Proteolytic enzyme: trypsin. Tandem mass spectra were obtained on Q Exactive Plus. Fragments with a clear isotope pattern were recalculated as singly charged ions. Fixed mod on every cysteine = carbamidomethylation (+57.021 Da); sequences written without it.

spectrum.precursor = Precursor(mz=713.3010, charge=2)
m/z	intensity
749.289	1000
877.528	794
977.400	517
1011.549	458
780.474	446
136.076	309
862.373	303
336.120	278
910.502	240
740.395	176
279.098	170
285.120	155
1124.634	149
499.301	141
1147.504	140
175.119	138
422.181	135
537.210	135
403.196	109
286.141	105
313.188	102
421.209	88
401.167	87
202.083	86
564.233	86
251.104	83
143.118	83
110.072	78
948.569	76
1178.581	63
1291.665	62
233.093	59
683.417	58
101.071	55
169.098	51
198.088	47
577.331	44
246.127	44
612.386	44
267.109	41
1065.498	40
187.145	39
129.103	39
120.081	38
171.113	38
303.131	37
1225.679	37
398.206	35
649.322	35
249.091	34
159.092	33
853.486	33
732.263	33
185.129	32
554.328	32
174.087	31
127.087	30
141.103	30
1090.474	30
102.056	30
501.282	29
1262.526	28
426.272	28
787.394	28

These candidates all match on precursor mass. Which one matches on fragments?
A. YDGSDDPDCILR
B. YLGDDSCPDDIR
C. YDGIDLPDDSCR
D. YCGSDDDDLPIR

Answer: C

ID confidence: very high
Assignments:
* 136.076 = Imm-Y
* 143.118 = internal-GI-CO
* 171.113 = internal-GI
* 175.119 = y_1
* 251.104 = a_2
* 279.098 = b_2
* 286.141 = internal-DGI
* 336.120 = b_3
* 401.167 = internal-DGID
* 422.181 = y_3
* 537.210 = y_4
* 564.233 = b_5
* 732.263 = y_6-NH3
* 749.289 = y_6
* 862.373 = y_7
* 977.400 = y_8
* 1090.474 = y_9
* 1147.504 = y_10
* 1262.526 = y_11